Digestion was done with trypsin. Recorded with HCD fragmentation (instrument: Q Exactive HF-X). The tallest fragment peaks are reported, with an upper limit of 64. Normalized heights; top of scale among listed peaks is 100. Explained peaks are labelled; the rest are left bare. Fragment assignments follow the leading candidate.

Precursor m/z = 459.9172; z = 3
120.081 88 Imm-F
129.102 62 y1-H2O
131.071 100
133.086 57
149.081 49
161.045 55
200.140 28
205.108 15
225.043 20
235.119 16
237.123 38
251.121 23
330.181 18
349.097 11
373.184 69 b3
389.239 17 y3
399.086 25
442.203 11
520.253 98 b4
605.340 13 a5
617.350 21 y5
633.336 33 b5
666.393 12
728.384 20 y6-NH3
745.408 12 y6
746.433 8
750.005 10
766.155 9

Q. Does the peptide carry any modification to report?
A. No reportable modification.

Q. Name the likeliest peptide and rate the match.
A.
- RTDFLQDILEK	0.99

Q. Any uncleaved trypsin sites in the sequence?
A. Missed cleavage count: 1; located after R1.

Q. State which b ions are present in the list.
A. b3, b4 and b5.

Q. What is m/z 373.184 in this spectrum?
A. What appears at m/z 373.184 is b3, namely the first 3 residues (RTD), charge 1+.